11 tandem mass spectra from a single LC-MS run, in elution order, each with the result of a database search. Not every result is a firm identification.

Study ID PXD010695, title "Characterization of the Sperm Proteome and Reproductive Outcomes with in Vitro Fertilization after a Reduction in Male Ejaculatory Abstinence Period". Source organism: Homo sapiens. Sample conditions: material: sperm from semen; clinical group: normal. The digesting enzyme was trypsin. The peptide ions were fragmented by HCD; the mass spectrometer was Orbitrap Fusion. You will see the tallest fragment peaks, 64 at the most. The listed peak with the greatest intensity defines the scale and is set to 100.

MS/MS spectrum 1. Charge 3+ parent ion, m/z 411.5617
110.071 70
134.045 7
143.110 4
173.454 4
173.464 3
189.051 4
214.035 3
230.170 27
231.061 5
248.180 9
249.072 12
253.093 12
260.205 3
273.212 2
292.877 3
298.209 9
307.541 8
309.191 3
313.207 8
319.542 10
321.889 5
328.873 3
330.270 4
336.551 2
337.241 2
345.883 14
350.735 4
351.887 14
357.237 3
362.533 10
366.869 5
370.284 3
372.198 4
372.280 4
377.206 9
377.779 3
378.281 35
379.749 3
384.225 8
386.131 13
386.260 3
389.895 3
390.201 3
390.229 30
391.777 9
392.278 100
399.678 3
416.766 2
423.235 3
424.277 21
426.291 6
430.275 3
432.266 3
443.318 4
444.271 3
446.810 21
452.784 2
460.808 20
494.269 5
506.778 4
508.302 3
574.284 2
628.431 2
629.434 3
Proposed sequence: no peptide assigned

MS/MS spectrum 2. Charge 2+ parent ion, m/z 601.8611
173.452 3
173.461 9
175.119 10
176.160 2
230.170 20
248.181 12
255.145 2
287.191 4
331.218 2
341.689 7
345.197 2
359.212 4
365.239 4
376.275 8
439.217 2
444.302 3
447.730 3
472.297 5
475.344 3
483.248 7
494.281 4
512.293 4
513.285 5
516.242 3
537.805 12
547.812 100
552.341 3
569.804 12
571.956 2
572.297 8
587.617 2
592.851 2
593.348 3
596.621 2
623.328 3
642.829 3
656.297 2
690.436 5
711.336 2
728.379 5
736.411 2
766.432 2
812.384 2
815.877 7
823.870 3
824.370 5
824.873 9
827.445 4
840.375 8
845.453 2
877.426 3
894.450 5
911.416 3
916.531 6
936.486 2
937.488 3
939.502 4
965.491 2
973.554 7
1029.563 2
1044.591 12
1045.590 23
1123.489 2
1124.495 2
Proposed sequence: none found

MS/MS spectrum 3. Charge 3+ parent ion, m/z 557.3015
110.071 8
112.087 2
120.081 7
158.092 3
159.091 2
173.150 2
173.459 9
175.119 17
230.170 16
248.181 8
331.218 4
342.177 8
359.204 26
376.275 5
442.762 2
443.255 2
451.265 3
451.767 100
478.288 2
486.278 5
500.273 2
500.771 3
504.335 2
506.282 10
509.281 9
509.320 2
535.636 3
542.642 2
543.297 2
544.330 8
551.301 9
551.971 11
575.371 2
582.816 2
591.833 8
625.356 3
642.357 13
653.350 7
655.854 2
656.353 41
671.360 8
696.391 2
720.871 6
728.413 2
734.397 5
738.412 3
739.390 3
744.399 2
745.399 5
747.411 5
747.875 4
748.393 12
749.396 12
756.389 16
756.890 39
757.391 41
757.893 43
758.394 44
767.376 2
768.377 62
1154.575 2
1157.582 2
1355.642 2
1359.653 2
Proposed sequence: no confident match

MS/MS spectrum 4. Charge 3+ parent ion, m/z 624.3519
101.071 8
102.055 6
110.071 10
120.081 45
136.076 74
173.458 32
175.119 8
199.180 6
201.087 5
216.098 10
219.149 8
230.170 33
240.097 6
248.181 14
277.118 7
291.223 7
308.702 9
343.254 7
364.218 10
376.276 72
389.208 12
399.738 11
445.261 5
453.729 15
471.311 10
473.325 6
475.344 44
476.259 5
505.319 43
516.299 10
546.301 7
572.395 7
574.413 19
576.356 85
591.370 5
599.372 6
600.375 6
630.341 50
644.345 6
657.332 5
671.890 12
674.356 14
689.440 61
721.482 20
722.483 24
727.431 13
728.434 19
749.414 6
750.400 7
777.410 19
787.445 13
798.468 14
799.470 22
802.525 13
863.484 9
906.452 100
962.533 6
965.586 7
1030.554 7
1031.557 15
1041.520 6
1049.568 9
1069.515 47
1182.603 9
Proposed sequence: no peptide assigned
Seems to contain ions of: [TMT6plex]-LQQQAYSVFVVK[TMT6plex] (3+, m/z 623.37): y1 376.276, b2 471.311, y2 475.344, y3 574.413, b3 599.372, y4 721.482, b4 727.431, b5 798.468

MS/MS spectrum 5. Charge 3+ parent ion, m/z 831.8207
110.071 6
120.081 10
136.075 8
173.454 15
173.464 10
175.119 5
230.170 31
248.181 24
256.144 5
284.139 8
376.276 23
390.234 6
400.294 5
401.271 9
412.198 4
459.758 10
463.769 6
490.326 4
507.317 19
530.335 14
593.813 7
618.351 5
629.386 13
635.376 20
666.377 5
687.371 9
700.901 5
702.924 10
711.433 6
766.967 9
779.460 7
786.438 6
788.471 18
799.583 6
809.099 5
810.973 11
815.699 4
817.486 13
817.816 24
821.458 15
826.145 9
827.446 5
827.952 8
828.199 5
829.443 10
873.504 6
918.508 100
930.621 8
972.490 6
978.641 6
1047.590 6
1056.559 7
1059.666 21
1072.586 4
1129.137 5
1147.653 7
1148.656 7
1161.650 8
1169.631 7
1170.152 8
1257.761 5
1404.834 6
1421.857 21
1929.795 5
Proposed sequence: unknown

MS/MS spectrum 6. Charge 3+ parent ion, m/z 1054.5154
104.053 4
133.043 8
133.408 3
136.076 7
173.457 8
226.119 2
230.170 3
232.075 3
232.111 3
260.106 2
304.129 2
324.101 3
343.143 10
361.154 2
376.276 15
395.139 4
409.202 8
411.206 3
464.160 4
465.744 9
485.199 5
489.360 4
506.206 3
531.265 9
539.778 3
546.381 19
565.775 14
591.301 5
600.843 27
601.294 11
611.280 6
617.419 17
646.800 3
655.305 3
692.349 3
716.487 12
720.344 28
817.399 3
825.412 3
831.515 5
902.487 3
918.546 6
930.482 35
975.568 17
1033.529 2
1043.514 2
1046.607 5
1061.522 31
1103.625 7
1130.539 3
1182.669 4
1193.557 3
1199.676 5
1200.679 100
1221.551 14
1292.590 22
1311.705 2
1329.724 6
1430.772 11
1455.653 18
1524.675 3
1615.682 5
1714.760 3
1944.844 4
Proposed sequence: no confident match

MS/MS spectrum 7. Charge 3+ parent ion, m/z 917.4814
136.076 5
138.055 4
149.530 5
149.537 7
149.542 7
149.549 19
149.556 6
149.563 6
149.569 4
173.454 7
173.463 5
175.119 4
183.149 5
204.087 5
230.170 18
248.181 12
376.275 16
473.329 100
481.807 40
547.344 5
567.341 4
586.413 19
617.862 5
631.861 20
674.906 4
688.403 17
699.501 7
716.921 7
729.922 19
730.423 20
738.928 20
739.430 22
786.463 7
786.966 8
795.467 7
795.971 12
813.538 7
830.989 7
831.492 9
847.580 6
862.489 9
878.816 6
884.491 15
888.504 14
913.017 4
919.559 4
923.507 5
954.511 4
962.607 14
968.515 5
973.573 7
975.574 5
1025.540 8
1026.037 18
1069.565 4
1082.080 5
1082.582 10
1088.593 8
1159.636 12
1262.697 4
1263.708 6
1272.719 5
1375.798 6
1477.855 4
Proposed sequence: not identified
Seems to contain ions of: [TMT6plex]-K[TMT6plex]FLDGNELTLADC[Carbamidomethyl]NLLPK[TMT6plex] (3+, m/z 916.86): y1 376.275, y2 473.329, y3 586.413, y4 699.501, y5 813.538, b3 847.580, b4 962.607, y6 973.573, y7 1088.593, y8 1159.636, y9 1272.719, b8 1375.798

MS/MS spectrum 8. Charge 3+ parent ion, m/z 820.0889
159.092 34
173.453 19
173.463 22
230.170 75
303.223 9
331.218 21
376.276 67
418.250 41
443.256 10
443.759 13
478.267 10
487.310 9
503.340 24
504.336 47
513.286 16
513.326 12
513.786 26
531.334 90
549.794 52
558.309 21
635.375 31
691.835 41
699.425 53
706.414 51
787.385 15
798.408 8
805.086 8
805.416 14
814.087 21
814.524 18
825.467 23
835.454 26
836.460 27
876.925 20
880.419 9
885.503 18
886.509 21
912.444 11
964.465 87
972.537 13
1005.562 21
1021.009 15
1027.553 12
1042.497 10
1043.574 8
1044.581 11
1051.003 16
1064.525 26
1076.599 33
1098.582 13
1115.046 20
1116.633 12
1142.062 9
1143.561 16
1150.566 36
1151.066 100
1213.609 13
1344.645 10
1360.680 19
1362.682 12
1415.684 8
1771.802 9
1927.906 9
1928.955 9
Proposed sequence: no peptide assigned

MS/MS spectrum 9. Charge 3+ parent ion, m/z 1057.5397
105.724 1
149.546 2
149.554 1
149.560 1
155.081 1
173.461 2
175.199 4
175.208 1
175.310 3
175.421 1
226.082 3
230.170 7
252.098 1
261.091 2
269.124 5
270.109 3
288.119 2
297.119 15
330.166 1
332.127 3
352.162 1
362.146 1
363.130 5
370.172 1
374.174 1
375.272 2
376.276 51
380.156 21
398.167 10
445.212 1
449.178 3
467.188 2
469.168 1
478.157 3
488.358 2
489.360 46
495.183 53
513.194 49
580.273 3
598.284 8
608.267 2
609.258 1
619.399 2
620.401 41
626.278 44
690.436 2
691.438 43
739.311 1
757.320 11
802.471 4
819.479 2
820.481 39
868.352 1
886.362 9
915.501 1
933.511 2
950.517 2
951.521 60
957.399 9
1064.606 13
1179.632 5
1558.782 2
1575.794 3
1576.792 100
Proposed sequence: unassigned

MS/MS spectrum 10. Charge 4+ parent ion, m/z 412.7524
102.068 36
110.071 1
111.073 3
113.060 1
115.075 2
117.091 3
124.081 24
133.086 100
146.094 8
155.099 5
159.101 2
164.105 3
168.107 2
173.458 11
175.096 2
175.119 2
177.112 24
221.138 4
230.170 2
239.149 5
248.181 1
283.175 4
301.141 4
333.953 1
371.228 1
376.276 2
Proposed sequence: unknown

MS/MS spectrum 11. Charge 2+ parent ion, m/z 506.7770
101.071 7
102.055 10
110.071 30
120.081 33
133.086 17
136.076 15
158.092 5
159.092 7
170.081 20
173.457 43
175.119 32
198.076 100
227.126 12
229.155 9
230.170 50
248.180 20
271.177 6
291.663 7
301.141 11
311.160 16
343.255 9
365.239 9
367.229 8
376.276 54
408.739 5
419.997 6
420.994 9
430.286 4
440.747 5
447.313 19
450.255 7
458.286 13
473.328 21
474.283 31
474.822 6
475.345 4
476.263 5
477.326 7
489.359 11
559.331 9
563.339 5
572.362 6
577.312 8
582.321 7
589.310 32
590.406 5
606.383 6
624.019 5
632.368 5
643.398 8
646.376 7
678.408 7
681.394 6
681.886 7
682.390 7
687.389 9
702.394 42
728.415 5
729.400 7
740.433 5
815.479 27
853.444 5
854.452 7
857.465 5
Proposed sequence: no reliable match